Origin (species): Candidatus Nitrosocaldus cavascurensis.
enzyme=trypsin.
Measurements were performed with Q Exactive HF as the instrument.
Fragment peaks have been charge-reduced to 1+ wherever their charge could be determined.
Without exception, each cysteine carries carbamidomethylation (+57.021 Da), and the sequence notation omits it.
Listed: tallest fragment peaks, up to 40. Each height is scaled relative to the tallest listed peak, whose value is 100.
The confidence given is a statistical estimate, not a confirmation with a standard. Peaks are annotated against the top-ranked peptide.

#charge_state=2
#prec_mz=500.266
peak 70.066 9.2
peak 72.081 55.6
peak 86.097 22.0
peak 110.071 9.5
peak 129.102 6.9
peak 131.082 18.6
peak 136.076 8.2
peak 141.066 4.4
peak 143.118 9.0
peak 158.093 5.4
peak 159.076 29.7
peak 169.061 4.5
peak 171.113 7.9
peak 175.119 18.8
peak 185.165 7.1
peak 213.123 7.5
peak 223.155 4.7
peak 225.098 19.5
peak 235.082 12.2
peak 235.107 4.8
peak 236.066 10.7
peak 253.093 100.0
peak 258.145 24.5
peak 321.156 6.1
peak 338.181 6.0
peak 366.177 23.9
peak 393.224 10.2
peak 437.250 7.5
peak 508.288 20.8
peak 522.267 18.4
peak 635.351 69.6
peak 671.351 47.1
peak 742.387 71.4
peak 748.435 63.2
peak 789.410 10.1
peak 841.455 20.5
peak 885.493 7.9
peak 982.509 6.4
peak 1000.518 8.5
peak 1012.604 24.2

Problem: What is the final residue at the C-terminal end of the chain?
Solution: R (arginine).

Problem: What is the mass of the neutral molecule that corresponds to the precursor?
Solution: A neutral mass of 998.517 Da follows from (m/z − 1.00728) × 2.

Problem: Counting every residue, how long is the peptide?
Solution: 9 residues.

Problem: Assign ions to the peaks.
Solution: 742.387: y6 | 72.081: V immonium | 671.351: y5 | 159.076: b2 | 258.145: b3 | 508.288: y4 | 841.455: y7 | 175.119: y1 | 131.082: a2 | 143.118: internal AV-CO | 136.076: Y immonium | 171.113: internal AV | 437.250: y3 | 321.156: y2-NH3 | 338.181: y2 | 158.093: y1-NH3 | 235.107: internal AY | 141.066: b2-H2O

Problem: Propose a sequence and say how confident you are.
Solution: SAVAYAVYR
Confidence: 99%

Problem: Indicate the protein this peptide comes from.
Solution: NADH-quinone oxidoreductase subunit L (nuoL, A0A2K5APA1), residues 609 to 617.

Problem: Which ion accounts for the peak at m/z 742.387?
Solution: The ion at m/z 742.387 is y6, corresponding to the last 6 residues (AYAVYR), charge 1+.

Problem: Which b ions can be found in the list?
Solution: b2 and b3.